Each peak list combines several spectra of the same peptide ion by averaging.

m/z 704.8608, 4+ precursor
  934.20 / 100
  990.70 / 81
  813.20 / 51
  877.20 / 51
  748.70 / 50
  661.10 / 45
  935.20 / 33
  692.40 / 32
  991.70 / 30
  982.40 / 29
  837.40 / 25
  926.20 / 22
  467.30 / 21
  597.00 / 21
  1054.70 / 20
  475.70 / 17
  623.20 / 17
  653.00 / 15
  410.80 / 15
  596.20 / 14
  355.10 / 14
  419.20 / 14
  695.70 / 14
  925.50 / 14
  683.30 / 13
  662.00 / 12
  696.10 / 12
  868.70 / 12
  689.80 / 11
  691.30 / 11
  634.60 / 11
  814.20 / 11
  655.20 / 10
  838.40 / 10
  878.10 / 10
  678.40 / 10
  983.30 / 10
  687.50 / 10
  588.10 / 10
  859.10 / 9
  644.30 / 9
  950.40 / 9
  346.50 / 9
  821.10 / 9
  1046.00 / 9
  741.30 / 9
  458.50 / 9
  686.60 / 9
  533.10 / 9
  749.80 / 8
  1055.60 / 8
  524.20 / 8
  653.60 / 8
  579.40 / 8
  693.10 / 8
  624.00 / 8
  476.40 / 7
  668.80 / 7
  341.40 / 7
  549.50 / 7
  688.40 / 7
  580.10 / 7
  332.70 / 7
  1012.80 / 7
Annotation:
355.10	b6++
419.20	b7++
475.70	b8++
549.50	y8++
596.20	b5
597.00	b10++
623.20	y15+++
661.10	b11++ or y16+++
683.30	y5
691.30	b6-H2O
741.30	y18+++
748.70	y12++
813.20	y13++
837.40	b7
838.40	b7 13C
877.20	y14++
934.20	y15++
950.40	b8
990.70	y16++
1054.70	y17++
Possible sequences:
1. SHQENLQLNQEVEAVREELLYFK | 0.99
Formula: C124H194N34O41; Theoretical neutral mass: 2815.4141 Da; Bond coverage: 9 of 22; Source protein: N-acetyltaurine hydrolase (Pter, Q63530); Residues: 66-88; Protein's organism: Rattus norvegicus; Stretches of unproven order: S1-N5, V12-V15, R16-E18, L19-K23

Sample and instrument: This sample is of Rattus norvegicus origin. Fragmentation was carried out by CID. The fragment scans are low resolution (about ±0.5 m/z).